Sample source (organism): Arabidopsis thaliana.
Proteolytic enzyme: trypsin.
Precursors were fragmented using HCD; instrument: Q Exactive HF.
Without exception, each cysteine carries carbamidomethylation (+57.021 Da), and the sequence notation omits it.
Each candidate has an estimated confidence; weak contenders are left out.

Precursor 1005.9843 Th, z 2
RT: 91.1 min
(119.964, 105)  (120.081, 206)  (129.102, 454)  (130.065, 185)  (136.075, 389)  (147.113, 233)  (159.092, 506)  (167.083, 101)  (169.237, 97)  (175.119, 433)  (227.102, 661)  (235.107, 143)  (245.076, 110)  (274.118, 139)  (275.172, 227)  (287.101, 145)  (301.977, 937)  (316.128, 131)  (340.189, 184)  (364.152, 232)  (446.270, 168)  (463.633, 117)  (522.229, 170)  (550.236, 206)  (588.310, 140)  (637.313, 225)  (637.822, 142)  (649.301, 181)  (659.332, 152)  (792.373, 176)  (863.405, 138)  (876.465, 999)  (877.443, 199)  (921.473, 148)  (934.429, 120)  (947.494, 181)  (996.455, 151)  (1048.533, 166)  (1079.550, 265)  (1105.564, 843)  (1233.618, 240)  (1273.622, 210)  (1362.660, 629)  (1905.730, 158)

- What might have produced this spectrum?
  FSEWVEQGTAPAFDASLR (almost certain)

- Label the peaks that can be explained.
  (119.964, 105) [?]  (120.081, 206) [imm. F]  (129.102, 454) [?]  (130.065, 185) [?]  (136.075, 389) [?]  (147.113, 233) [?]  (159.092, 506) [imm. W]  (167.083, 101) [?]  (169.237, 97) [?]  (175.119, 433) [y1]  (227.102, 661) [?]  (235.107, 143) [b2]  (245.076, 110) [?]  (274.118, 139) [?]  (275.172, 227) [?]  (287.101, 145) [?]  (301.977, 937) [?]  (316.128, 131) [int. EW]  (340.189, 184) [?]  (364.152, 232) [b3]  (446.270, 168) [y4]  (463.633, 117) [?]  (522.229, 170) [?]  (550.236, 206) [b4]  (588.310, 140) [?]  (637.313, 225) [?]  (637.822, 142) [?]  (649.301, 181) [b5]  (659.332, 152) [?]  (792.373, 176) [?]  (863.405, 138) [?]  (876.465, 999) [y8]  (877.443, 199) [?]  (921.473, 148) [?]  (934.429, 120) [?]  (947.494, 181) [y9]  (996.455, 151) [?]  (1048.533, 166) [y10]  (1079.550, 265) [?]  (1105.564, 843) [y11]  (1233.618, 240) [y12]  (1273.622, 210) [?]  (1362.660, 629) [y13]  (1905.730, 158) [?]

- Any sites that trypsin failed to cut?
  Missed cleavages: none.

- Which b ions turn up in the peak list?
  b2, b3, b4 and b5.

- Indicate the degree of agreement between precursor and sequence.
  From the calculated m/z, 1005.9814, an error of +2.9 ppm follows.